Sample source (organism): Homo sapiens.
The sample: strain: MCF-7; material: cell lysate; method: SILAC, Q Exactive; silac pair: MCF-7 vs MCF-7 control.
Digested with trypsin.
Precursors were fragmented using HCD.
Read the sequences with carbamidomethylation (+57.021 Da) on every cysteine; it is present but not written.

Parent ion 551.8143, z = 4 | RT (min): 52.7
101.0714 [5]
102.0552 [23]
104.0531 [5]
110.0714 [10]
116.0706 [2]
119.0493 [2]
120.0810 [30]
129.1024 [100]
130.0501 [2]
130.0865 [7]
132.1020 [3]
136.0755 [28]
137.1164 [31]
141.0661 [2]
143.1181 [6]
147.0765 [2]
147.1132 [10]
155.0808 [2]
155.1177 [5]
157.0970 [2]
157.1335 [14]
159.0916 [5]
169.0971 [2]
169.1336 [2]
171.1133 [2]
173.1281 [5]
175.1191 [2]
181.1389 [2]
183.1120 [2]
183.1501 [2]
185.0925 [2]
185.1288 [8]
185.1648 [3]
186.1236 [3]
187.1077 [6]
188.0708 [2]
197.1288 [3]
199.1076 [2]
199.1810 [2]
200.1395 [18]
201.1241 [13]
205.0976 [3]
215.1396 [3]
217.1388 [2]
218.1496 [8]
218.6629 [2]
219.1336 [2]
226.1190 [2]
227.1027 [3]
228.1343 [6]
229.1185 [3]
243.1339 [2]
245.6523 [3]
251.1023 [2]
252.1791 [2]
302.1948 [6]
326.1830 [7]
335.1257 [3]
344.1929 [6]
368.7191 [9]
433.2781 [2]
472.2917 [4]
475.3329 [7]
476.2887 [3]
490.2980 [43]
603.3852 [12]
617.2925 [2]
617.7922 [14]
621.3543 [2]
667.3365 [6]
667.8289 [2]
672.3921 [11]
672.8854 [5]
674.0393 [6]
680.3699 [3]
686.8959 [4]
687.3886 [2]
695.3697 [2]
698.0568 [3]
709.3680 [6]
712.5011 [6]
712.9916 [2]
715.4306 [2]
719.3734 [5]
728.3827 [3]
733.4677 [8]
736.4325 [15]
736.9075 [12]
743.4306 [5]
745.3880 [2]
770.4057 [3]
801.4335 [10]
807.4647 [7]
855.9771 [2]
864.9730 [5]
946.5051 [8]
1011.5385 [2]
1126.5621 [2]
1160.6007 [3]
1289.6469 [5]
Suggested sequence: LAKYN(deam)QLLRIEEELGSKAK (fairly confident)
Modifications: deamidation on N5 | Protein match: Alpha-enolase (ENO1, P06733) | Position in protein: 404-422 | Species: Homo sapiens | Neutral mass: 2203.228 Da | Residues the ladder does not order: L1-A2, L8-E11, S16-K17
Interpreted peaks: 101.0714 = imm Q, 102.0552 = imm E, 129.1024 = y1-18, 130.0865 = y1-17, 136.0755 = imm Y, 147.1132 = y1, 157.1335 = a2, 185.1288 = b2, 200.1395 = y2-18, 201.1241 = y2-17, 217.1388 = y4^2+, 218.1496 = y2, 245.6523 = y5^2+, 302.1948 = y6^2+, 344.1929 = int(GSKA), 433.2781 = y4, 472.2917 = y5-18, 476.2887 = b4, 490.2980 = y5, 603.3852 = y6, 621.3543 = y11-18^2+, 672.3921 = b11^2+, 674.0393 = y17^3+, 686.8959 = y12^2+, 719.3734 = b6, 728.3827 = b12-17^2+, 736.9075 = b12^2+, 743.4306 = y13^2+, 801.4335 = b13^2+, 807.4647 = y14^2+, 855.9771 = y15-18^2+, 864.9730 = y15^2+, 946.5051 = y16^2+